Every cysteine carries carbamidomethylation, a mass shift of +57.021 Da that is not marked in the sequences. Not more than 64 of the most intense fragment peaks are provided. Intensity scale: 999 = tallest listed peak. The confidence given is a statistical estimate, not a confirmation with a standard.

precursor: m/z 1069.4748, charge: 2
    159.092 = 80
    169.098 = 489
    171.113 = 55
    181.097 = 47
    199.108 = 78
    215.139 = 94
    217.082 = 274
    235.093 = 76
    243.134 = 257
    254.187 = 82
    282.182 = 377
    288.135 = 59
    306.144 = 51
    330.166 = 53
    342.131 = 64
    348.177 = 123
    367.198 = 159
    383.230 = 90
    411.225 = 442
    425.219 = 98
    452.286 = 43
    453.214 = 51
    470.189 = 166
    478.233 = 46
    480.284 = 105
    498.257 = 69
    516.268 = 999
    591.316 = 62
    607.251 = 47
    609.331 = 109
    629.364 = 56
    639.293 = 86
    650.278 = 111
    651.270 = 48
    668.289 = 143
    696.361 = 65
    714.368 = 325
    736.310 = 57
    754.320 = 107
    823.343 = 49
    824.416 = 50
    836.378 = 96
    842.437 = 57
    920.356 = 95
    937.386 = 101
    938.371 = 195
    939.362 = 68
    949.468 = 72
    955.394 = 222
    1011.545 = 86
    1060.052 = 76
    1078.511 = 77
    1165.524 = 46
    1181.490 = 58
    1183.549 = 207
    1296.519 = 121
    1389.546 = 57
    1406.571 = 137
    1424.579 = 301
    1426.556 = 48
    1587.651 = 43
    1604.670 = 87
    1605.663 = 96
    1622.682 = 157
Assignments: 235.09 -> y2+ +ES; 348.18 -> y3+ +I; 516.27 -> y5+ +PA; 714.37 -> y7+ +PT; 1183.55 -> y11+; 306.14 -> b3+ +FTG; 453.21 -> b4+ +F; 639.29 -> b5+ +W; 754.32 -> b6+ +D; 955.39 -> b8+ +SN; 1181.49 -> b10+ +PE; 1296.52 -> b11+ +D; 1424.58 -> b12+ +Q; 1622.68 -> b14+ +PT; 217.08 -> y2-H2O+; 330.17 -> y3-H2O+; 498.26 -> y5-H2O+; 696.36 -> y7-H2O+; 824.42 -> y8-H2O+; 288.14 -> b3-H2O+; 736.31 -> b6-H2O+; 823.34 -> b7-H2O+; 937.39 -> b8-H2O+; 938.37 -> b8-NH3+; 1406.57 -> b12-H2O+; 1604.67 -> b14-H2O+; 1605.66 -> b14-NH3+; 425.22 -> a4+; 169.10 -> internal PA; 171.11 -> internal PT-CO; 181.10 -> internal PT-H2O; 199.11 -> internal PT; 215.14 -> internal IE-CO; 243.13 -> internal IE; 282.18 -> internal PAI; 342.13 -> internal PED; 367.20 -> internal PTPA; 383.23 -> internal TPAI; 411.23 -> internal PAIE; 470.19 -> internal PEDQ; 480.28 -> internal PTPAI; 668.29 -> internal PEDQPT; 159.09 -> imm W
Candidates:
1) FTGFWDSNPEDQPTPAIES [confident, 99%]
Error: +3.5 ppm; Intensity explained: 83%; Backbone bonds with an ion: 11 of 18; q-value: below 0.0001; Species: Mus musculus; Precursor neutral mass: 2136.935 Da; Residues the ladder does not order: F1-G3, S7-N8, P9-E10, P13-T14, P15-A16, E18-S19

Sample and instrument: Sample source (organism): Mus musculus. Conditions of this sample: material: primary hepatocytes; genotype: liver-specific Cluh knockout. Peptides were generated by digestion with trypsin. Fragmentation: HCD; instrument: Q Exactive.